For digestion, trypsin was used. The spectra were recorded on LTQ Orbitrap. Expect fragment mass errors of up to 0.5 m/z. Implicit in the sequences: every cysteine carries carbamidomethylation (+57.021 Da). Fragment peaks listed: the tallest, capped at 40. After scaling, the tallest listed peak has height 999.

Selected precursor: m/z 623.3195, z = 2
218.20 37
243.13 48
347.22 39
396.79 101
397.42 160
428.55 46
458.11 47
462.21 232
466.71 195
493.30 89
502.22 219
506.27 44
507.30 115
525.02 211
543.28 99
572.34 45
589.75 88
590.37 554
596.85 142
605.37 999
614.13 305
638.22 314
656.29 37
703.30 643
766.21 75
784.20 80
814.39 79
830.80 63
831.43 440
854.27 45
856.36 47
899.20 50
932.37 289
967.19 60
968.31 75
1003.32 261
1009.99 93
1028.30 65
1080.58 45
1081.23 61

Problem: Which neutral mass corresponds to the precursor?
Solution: Multiplying (m/z − 1.00728) by 2 gives a neutral mass of 1244.624 Da.

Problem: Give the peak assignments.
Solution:
* 218.20 = y2 +AK
* 347.22 = y3 +E
* 462.21 = y4 +D
* 590.37 = y5 +Q
* 703.30 = y6 +I
* 831.43 = y7 +Q
* 932.37 = y8 +T
* 466.71 = y8^2
* 1003.32 = y9 +A
* 502.22 = y9^2
* 243.13 = b2 +EL
* 543.28 = b5 +ATQ
* 656.29 = b6 +I
* 784.20 = b7 +Q
* 899.20 = b8 +D
* 1028.30 = b9 +E
* 572.34 = y5-H2O
* 814.39 = y7-NH3
* 493.30 = y9-H2O^2
* 525.02 = b5-H2O
* 638.22 = b6-H2O
* 766.21 = b7-H2O
* 614.13 = precursor-H2O^2

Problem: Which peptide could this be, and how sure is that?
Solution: ELATQIQDEAK (prob. 99%)

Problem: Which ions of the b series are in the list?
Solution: b2, b5, b6, b7, b8 and b9.

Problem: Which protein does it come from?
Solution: DEAD-box ATP-dependent RNA helicase 14 (Os01g0172200, Q5VQL1), residues 263 to 273 (other genes whose proteins hold it: 1).

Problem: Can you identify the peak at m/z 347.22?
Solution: You are looking at y3 at m/z 347.22, which corresponds to the last 3 residues (EAK), charge 1+.

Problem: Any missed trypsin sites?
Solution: Count: 0.